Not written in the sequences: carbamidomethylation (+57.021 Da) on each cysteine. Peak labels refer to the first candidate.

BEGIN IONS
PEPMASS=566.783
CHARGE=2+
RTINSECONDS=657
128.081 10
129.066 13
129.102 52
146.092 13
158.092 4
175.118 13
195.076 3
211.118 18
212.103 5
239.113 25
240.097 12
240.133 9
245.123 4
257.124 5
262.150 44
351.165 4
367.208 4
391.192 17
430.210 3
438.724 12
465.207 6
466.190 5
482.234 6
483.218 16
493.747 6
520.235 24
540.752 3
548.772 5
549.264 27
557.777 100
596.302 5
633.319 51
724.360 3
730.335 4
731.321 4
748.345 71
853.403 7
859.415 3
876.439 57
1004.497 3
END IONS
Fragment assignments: y1 +R = 175.118, y2 +S = 262.150, y3 +E = 391.192, y4 +E = 520.235, y5 +L = 633.319, y6 +D = 748.345, y7 +K = 876.439, y7++ = 438.724, y8 +Q = 1004.497, b2 +QQ = 257.124, y1-NH3 = 158.092, y2-NH3 = 245.123, y6-H2O = 730.335, y6-NH3 = 731.321, y7-NH3 = 859.415, y7-NH3++ = 430.210, y8-H2O++ = 493.747, b2-H2O = 239.113, b2-NH3 = 240.097, b3-H2O = 367.208, b4-H2O = 482.234, b4-NH3 = 483.218, b5-NH3 = 596.302, b6-H2O = 724.360, b7-H2O = 853.403, precursor-H2O++ = 557.777
Plausible peptides:
1. QQKDLEESR | secure, 99%
Modifications: none; Monoisotopic mass: 1131.5520 Da; Matched intensity: 74%; Cleavages seen: 8 of 8; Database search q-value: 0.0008

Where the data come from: The study's record names Homo sapiens and Doryteuthis pealeii. Proteolysis: trypsin. Mass spectrometer: Orbitrap Exploris 480. Fragmentation method: HCD.